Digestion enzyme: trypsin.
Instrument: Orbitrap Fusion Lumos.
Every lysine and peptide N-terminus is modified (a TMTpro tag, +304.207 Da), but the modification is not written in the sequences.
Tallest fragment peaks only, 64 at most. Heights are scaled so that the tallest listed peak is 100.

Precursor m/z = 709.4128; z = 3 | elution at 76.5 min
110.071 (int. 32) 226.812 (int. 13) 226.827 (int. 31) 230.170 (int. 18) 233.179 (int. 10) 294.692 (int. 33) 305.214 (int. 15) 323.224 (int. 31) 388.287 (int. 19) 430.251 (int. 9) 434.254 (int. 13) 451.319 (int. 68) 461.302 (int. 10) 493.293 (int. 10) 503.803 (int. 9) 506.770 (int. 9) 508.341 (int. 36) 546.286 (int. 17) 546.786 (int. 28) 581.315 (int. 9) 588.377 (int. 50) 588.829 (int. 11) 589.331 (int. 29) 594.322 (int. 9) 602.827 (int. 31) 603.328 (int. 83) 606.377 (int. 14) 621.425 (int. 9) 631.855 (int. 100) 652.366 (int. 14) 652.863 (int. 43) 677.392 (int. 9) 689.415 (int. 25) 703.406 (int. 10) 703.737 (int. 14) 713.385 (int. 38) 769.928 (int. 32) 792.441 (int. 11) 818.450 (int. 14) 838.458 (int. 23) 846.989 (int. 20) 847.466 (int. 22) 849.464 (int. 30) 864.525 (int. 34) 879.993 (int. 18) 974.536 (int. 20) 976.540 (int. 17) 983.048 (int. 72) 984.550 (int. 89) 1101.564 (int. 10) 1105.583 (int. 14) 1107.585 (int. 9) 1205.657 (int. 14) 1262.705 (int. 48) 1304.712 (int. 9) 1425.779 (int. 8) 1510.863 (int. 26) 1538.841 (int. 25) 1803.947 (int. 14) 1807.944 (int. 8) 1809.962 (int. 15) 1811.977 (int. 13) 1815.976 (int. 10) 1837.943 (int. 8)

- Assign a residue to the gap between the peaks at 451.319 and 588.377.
  The residue mass of histidine (H) is 137.059, which matches the gap of 137.058.

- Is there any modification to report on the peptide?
  No, there is none to report.

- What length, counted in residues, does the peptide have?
  Its length is 12 residues.

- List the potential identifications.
  ESRPFILDYLHK (99%)

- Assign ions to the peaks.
  110.071 (immonium H) | 294.692 (y2++) | 305.214 (whole tag) | 434.254 (b1) | 451.319 (y1) | 493.293 (a2) | 588.377 (y2) | 631.855 (b8++) | 677.392 (b3) | 703.406 (p-H2O+++) | 703.737 (p-NH3+++) | 713.385 (b9++) | 769.928 (b10++) | 838.458 (b11++) | 846.989 (y11++) | 864.525 (y4) | 1262.705 (b8) | 1425.779 (b9) | 1510.863 (a10) | 1538.841 (b10)